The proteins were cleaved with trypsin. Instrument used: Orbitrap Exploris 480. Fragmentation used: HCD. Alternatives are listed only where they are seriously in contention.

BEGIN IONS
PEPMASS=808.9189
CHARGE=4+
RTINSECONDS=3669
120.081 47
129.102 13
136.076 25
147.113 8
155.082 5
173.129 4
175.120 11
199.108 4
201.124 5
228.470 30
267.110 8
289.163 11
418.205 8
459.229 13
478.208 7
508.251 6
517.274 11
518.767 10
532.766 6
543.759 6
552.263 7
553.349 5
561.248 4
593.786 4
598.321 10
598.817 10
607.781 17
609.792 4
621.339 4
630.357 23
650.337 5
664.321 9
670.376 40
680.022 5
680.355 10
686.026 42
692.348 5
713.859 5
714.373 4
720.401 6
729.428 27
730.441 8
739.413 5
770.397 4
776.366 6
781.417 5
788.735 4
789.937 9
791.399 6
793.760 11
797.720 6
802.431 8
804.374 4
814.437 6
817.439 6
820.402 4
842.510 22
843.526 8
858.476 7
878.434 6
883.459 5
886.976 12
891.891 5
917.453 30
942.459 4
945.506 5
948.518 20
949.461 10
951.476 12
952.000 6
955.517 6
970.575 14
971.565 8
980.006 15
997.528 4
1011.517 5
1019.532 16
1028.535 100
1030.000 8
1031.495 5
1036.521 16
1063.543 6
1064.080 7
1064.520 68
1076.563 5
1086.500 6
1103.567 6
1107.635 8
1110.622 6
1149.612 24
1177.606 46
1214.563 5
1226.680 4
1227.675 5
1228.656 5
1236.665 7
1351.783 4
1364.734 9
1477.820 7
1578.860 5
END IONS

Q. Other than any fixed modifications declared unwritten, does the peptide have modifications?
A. Modifications to report: none.

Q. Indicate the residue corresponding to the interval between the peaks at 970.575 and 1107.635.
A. Measured gap 137.060 versus residue mass 137.059: a match to histidine (H).

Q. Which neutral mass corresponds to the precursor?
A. Applying (m/z − 1.00728) × 4 yields 3231.646 Da.

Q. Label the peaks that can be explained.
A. imm. F = 120.08 | internal-PG = 155.08 | a_2 = 173.13 | y_1 = 175.12 | b_2 = 201.12 | y_3 = 289.16 | y_4 = 418.21 | b_9++ = 459.23 | internal-PGEGH = 478.21 | y_5 = 517.27 | b_10++ = 532.77 | y_6 = 630.36 | y_19+++ = 686.03 | y_7 = 729.43 | y_13++ = 739.41 | y_14-NH3++ = 781.42 | y_14++ = 789.94 | b_22+++ = 797.72 | b_8 = 814.44 | y_8 = 842.51 | y_15++ = 858.48 | b_17++ = 878.43 | y_16++ = 886.98 | b_9 = 917.45 | y_9 = 970.58 | y_18++ = 980.01 | y_28+++ = 1011.52 | y_19-H2O++ = 1019.53 | y_19++ = 1028.54 | a_10 = 1036.52 | b_10 = 1064.52 | y_20-NH3++ = 1076.56 | y_10 = 1107.64 | y_21-H2O++ = 1149.61 | b_11 = 1177.61 | y_11 = 1236.67 | y_12 = 1364.73 | y_13 = 1477.82 | y_14 = 1578.86

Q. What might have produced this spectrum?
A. LSTGREAVCFIPGEGHTLQEHQIVLVEGGR
Estimated confidence: 99%
Probable second peptide in the scan: HEQILVLDPPTDLK, charge 2, m/z 809.45; its peaks: y_1 = 147.11 | b_2 = 267.11 | b_4 = 508.25 | b_5 = 621.34 | y_6 = 670.38 | b_6 = 720.40 | b_8 = 948.52 | y_12 = 1351.78